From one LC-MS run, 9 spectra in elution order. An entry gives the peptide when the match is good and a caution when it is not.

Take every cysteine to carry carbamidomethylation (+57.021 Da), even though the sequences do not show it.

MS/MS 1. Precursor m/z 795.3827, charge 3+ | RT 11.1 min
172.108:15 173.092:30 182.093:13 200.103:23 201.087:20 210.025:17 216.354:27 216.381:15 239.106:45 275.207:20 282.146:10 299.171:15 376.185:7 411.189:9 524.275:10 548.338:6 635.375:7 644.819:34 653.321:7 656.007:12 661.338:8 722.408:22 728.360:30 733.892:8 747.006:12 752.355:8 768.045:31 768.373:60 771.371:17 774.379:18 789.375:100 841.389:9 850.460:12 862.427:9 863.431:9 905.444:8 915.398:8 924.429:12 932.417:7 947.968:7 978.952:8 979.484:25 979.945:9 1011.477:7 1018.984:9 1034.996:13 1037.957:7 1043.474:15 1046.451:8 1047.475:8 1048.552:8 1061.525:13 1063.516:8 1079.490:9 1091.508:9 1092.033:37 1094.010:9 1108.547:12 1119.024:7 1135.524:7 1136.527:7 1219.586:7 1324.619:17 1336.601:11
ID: QAVEM(ox)KNDKSEEEQSSSSVKK
Estimated confidence: 0.99
Residues the ladder does not order: Q1-A2, N7-D8, S10-E11, S17-V19
Peak identities: y2 at 275.207, y5 at 548.338, y6 at 635.375, y7 at 722.408, y8 at 850.460, y10 at 1108.547, y12 at 1324.619, y15^2 at 841.389, y16^2 at 905.444, y17^2 at 978.952, y18^2 at 1043.474, b2 at 200.103, b3 at 299.171, b8 at 932.417, y10-NH3 at 1091.508, y11-H2O at 1219.586, y18-CH4SO^2 at 1011.477, b2-H2O at 182.093, b3-NH3 at 282.146, b4-NH3 at 411.189, b19-H2O^2 at 1046.451, a2 at 172.108, precursor-H2O^3 at 789.375

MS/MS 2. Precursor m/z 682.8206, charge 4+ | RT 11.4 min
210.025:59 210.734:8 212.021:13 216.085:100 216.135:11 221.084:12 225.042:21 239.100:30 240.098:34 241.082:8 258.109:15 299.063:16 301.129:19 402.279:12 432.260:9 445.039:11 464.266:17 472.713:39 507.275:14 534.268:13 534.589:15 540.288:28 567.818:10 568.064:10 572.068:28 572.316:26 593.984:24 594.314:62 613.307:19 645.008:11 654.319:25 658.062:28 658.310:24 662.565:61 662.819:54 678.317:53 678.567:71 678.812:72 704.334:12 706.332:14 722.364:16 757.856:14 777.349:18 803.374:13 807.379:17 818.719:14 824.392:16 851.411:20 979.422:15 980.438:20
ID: EQSKQAVEM(ox)KNDKSEEEQSSSSVK
Estimated confidence: 0.90
Residues the ladder does not order: E1-Q2, S3-V7, E8-K10, N11-D12, K13-E15, S20-K24
Peak identities: y5 at 507.275, y6 at 594.314, y7 at 722.364, y8 at 851.411, y9 at 980.438, y12^2 at 662.819, y14^2 at 777.349, y17^2 at 979.422, y22^3 at 824.392, b2 at 258.109, b2-H2O at 240.098, b2-NH3 at 241.082, b6-H2O at 654.319, b13-H2O^2 at 757.856, precursor-H2O^4 at 678.317, precursor-NH3^4 at 678.567, precursor-NH3^4+i at 678.812

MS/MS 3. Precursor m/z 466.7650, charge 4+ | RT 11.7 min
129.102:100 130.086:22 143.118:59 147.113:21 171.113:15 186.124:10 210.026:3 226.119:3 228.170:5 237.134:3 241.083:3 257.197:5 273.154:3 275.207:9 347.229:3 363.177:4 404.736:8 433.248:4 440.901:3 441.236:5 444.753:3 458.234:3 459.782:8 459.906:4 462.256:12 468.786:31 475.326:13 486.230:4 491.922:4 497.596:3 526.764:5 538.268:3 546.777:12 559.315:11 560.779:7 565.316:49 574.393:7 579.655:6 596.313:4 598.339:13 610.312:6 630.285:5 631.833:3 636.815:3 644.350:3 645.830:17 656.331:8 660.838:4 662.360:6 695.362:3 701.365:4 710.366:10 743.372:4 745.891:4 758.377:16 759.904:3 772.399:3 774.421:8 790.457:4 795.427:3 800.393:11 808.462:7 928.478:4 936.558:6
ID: AVAREESGKPGAHVTVKK
Estimated confidence: 0.99
Residues the ladder does not order: A3-E6, P10-H13
Peak identities: y1 at 147.113, y2 at 275.207, y4 at 475.326, y5 at 574.393, y9 at 936.558, y9^2 at 468.786, y16^3 at 565.316, y17^3 at 598.339, b2 at 171.113, b6 at 656.331, b7 at 743.372, b8 at 800.393, b9 at 928.478, b13^2 at 645.830, b14^2 at 695.362, b15^2 at 745.891, b15^3 at 497.596, b16^2 at 795.427, y1-H2O at 129.102, y1-NH3 at 130.086, y2-H2O at 257.197, y6-H2O^2 at 347.229, y9-H2O^2 at 459.782, b7-H2O^2 at 363.177, b13-H2O^2 at 636.815, a2 at 143.118, a8 at 772.399, precursor-H2O^4 at 462.256, internal GK at 186.124, internal PGA at 226.119, internal VK at 228.170, internal HV at 237.134, internal SGK at 273.154, internal AREE at 486.230

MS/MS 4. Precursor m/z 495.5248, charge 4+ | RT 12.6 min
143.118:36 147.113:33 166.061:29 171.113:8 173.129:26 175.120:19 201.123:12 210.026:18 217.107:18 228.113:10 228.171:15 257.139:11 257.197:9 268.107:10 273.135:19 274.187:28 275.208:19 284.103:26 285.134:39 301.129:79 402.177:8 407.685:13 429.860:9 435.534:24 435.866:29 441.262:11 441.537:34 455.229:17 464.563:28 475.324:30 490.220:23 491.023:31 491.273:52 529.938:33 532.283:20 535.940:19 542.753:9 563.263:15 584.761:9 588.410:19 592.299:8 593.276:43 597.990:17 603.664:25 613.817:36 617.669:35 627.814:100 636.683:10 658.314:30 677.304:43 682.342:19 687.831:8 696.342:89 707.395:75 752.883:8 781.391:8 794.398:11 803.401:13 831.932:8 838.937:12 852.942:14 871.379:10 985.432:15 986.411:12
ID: AVSREDSQRPGAHLTVKK
Estimated confidence: 0.99
Residues the ladder does not order: S3-D6, S7-G11
Peak identities: y1 at 147.113, y2 at 275.208, y4 at 475.324, y5 at 588.410, y12^3 at 441.262, y16^3 at 603.664, y17^3 at 636.683, b2 at 171.113, b6 at 658.314, b11^2 at 592.299, b12^2 at 627.814, b13^2 at 696.342, b13^3 at 464.563, b14^2 at 752.883, b15^2 at 803.401, b15^3 at 535.940, b16^2 at 852.942, y2-H2O at 257.197, b13-NH3^2 at 687.831, b15-H2O^2 at 794.398, a2 at 143.118, precursor-H2O^4 at 491.023, precursor-NH3^4 at 491.273

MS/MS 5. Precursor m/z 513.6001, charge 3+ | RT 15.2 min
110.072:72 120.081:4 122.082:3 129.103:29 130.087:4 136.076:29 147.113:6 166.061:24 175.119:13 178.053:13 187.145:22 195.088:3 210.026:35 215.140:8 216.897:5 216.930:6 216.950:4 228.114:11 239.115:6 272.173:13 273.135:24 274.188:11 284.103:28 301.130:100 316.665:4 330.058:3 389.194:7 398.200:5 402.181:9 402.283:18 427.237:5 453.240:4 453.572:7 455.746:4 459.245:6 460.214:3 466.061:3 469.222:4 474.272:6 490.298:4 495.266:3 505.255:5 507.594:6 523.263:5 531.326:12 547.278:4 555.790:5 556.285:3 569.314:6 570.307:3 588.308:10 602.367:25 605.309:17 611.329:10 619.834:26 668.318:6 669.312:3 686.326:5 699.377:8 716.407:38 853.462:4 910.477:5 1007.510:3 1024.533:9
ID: YHTINGHNAEVRK
Estimated confidence: 0.99
Residues the ladder does not order: V11-R12
Peak identities: y1 at 147.113, y3 at 402.283, y4 at 531.326, y5 at 602.367, y6 at 716.407, y7 at 853.462, y7^2 at 427.237, y8 at 910.477, y8^2 at 455.746, y9 at 1024.533, y10^2 at 569.314, y11^2 at 619.834, y12^3 at 459.245, b2 at 301.130, b3 at 402.181, b6 at 686.326, b8^2 at 469.222, y1-H2O at 129.103, y1-NH3 at 130.087, y6-NH3 at 699.377, y9-NH3 at 1007.510, y11-NH3^2 at 611.329, b6-H2O at 668.318, b8-H2O^2 at 460.214, a2 at 273.135, precursor-H2O^3 at 507.594, internal TI-CO at 187.145, internal GH at 195.088, internal TI at 215.140, internal HT at 239.115, imm H at 110.072, imm Y at 136.076

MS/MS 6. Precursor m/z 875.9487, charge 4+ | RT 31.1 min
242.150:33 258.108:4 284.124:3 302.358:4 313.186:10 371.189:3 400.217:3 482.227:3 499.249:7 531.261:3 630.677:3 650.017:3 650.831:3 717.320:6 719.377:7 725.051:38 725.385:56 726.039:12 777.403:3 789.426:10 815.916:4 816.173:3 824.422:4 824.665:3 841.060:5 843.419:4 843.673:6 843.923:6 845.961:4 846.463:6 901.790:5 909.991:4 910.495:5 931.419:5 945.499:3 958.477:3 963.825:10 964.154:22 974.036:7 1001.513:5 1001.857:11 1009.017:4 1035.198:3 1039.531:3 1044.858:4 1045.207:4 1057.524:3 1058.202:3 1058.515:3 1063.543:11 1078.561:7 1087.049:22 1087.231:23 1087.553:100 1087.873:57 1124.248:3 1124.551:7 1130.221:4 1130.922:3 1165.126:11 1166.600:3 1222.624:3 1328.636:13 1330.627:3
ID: IQAGEIGEMKDGVPEGAQLQGPVHRNPTYRPR
Estimated confidence: 0.90
Residues the ladder does not order: I1-Q2, G4-E5, G7-E8, M9-K10, G12-V13, P14-E15, L19-Q20, G21-N26, P27-R32
Peak identities: y6 at 789.426, y12^2 at 725.385, y14^2 at 845.961, y15^2 at 909.991, y16^2 at 945.499, y16^3 at 630.677, y17^2 at 974.036, y19^3 at 725.051, y21^2 at 1165.126, y22^2 at 1222.624, y24^3 at 901.790, y26^3 at 963.825, y27^3 at 1001.513, y29^3 at 1063.543, y30^3 at 1087.231, b2 at 242.150, b3 at 313.186, b5 at 499.249, b10 at 1057.524, b13 at 1328.636, y19-NH3^2 at 1078.561, b5-NH3 at 482.227, b10-H2O at 1039.531, internal AGE at 258.108, internal PEG at 284.124, internal AGEI at 371.189, internal KDGV at 400.217, y14^2+i at 846.463, y15^2+i at 910.495, y26^3+i at 964.154

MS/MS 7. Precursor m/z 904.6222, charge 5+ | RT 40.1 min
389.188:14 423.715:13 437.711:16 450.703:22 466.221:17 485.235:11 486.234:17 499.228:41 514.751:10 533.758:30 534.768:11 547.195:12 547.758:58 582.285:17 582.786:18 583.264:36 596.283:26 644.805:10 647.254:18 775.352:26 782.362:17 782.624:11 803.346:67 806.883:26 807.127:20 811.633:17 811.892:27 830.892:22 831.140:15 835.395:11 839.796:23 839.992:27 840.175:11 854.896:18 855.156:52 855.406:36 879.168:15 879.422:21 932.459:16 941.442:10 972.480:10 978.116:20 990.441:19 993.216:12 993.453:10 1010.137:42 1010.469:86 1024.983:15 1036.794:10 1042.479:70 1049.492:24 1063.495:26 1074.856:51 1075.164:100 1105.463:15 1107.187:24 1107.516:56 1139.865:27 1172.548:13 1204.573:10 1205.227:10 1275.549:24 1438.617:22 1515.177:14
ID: not identified

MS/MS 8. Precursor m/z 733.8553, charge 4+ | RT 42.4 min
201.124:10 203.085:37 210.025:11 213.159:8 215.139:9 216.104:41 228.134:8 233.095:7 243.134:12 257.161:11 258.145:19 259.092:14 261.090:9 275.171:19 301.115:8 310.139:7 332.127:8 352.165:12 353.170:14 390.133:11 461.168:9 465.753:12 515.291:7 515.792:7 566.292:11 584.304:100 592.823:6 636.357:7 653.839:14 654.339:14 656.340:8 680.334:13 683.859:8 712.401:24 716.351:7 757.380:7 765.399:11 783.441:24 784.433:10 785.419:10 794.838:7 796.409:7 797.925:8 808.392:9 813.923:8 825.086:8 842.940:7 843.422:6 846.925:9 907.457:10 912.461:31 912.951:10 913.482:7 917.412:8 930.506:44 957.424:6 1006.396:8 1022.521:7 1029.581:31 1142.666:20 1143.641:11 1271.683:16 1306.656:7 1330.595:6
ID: AMEEMNGKDLEGENIEIVFAKPPDQK
Estimated confidence: 0.99
Residues the ladder does not order: A1-M2, M5-D9, G12-I15, P22-D24, Q25-K26
Peak identities: y2 at 275.171, y5 at 584.304, y6 at 712.401, y7 at 783.441, y8 at 930.506, y8^2 at 465.753, y9 at 1029.581, y9^2 at 515.291, y10 at 1142.666, y11 at 1271.683, y11^2 at 636.357, y15^2 at 842.940, y16^2 at 907.457, b2 at 203.085, b3 at 332.127, b4 at 461.168, b9 at 1006.396, y2-H2O at 257.161, y2-NH3 at 258.145, y5-H2O at 566.292, y8-NH3 at 913.482, internal IV at 213.159, internal LE-CO at 215.139, internal NI at 228.134, internal ME-CO at 233.095, internal LE at 243.134, internal EE at 259.092, internal ME at 261.090, internal GEN at 301.115, internal PPD at 310.139, internal MEE at 390.133, y9^2+i at 515.792

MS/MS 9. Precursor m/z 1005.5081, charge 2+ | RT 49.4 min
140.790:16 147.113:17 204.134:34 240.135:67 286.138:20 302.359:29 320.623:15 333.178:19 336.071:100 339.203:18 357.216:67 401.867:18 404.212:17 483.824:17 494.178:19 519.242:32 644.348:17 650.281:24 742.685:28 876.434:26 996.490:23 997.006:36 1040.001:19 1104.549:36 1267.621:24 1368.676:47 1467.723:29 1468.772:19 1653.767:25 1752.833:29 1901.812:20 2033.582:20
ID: EKVGEVTYVELLMDAEGK
Estimated confidence: 0.99
Residues the ladder does not order: E1-V3, G4-E5, V9-E10
Peak identities: y1 at 147.113, y2 at 204.134, y3 at 333.178, y4 at 404.212, y5 at 519.242, y6 at 650.281, y8 at 876.434, y10 at 1104.549, y11 at 1267.621, y12 at 1368.676, y13 at 1467.723, b3 at 357.216, b2-H2O at 240.135, b3-H2O at 339.203, precursor-H2O^2 at 996.490, precursor-NH3^2 at 997.006, internal VGE at 286.138

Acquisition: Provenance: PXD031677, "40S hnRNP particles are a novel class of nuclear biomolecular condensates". The sample is from Homo sapiens. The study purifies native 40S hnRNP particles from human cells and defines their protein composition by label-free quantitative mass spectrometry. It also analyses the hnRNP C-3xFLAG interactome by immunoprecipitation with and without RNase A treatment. Cleavage enzyme: trypsin.